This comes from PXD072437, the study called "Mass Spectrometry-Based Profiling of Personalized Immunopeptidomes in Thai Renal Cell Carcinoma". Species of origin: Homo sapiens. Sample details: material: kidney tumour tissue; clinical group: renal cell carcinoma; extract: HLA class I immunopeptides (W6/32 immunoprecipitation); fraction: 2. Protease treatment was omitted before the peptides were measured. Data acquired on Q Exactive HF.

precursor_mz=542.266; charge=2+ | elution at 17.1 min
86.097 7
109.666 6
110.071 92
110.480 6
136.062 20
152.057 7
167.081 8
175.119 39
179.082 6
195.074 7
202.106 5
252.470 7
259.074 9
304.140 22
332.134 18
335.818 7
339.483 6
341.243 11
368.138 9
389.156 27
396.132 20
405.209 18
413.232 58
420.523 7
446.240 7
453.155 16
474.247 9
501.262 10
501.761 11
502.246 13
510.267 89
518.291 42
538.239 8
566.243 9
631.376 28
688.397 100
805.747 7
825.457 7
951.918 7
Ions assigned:
  175.12 y1 +R
  405.21 y3 +TE
  518.29 y4 +L
  631.38 y5 +L
  688.40 y6 +G
  825.46 y7 +H
  413.23 y7^2
  259.07 b2 +[Gln->pyro-Glu]-QM[Oxidation]
  396.13 b3 +H
  453.16 b4 +G
  566.24 b5 +L
  501.26 y4-17
  195.07 b2-64
  332.13 b3-64
  389.16 b4-64
  368.14 a3
  510.27 prec-64^2
  86.10 imm(L/I)
  110.07 imm(H)
Peptide call: [Gln->pyro-Glu]-QM[Oxidation]HGLLTER
Match confidence: 99%
Molecular formula: C45H74N14O15S; Matched intensity: 77%; Backbone bonds with an ion: 6 of 8; Measured neutral mass: 1082.517 Da